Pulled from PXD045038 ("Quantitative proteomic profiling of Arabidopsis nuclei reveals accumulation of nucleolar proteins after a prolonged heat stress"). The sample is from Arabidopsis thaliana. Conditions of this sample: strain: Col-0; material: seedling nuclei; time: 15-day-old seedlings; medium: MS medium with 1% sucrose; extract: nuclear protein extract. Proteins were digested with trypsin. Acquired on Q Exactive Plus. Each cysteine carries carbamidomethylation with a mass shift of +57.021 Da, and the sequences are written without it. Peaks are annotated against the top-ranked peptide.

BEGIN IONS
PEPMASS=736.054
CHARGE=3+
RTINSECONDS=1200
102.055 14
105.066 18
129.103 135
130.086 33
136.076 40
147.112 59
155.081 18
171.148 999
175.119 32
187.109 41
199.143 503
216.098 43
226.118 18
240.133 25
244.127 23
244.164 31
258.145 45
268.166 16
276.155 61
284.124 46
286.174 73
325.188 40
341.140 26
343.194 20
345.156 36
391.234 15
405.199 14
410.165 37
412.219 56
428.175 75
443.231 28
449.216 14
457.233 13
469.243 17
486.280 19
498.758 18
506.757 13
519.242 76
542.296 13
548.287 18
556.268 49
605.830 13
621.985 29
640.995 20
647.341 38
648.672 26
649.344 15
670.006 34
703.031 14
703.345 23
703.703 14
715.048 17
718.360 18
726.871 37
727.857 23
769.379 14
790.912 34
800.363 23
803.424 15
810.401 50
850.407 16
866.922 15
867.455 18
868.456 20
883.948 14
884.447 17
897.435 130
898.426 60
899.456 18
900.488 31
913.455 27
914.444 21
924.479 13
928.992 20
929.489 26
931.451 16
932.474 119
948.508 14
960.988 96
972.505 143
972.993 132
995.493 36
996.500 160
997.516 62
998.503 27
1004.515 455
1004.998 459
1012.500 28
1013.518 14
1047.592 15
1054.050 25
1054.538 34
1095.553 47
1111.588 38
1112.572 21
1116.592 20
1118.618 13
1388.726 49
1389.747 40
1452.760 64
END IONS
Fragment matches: 147.11 y1; 276.16 y2; 405.20 y3; 519.24 y4; 647.34 y5; 810.40 y6; 897.44 y7; 449.22 y7^2+; 996.50 y8; 498.76 y8^2+; 1095.55 y9; 548.29 y9^2+; 1452.76 y12; 726.87 y12^2+; 790.91 y13^2+; 883.95 y15^2+; 932.47 y16^2+; 960.99 y17^2+; 641.00 y17^3+; 1004.52 y18^2+; 670.01 y18^3+; 1054.05 y19^2+; 703.03 y19^3+; 199.14 b2; 286.17 b3; 343.19 b4; 998.50 b10; 1111.59 b11; 605.83 b12^2+; 129.10 y1-H2O; 130.09 y1-NH3; 258.15 y2-H2O; 718.36 y12-NH3^2+; 928.99 y17-CH4SO^2+; 972.51 y18-CH4SO^2+; 995.49 y18-H2O^2+; 268.17 b3-H2O; 325.19 b4-H2O; 171.15 a2; 155.08 int GP; 187.11 int VS; 226.12 int VSG-H2O; 244.13 int VSG; 284.12 int PGE; 412.22 int PGEK; 102.06 imm(E); 136.08 imm(Y); 884.45 y15^2+ isotope; 929.49 y17-CH4SO^2+ isotope
ID: VVSGPGEKPM(ox)IVVSYKNEEK
Confidence: 0.99
PTMs: oxidation on M10
Theoretical neutral mass: 2205.1351 Da
Bond coverage: 17 of 19
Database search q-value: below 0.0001